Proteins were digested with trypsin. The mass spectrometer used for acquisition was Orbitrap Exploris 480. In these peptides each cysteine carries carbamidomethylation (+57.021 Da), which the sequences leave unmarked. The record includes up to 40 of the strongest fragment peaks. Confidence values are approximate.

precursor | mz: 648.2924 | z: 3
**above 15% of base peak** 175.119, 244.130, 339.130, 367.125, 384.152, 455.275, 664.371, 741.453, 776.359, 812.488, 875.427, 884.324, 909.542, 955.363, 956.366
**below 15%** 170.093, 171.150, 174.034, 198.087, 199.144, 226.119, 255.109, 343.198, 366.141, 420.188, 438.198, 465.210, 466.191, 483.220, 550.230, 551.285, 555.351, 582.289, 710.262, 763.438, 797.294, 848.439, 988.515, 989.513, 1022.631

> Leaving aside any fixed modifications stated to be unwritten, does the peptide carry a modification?
The answer is no.

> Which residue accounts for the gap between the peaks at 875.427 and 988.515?
The step is 113.088; leucine or isoleucine (L/I) has residue mass 113.084 and matches it.

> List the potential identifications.
DIRFDEVLASSCMEDR
Assignment confidence: almost certain

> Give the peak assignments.
175.119 y1, 550.230 y4, 710.262 y5, 797.294 y6, 884.324 y7, 955.363 y8, 776.359 b6, 875.427 b7, 988.515 b8, 956.366 y8 M+1

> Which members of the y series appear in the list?
y1, y4, y5, y6, y7 and y8.

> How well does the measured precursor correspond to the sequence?
The deviation from the calculated m/z of 648.2926 is -0.4 ppm.

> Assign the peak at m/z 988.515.
m/z 988.515: b8, the first 8 residues (DIRFDEVL), charge 1+.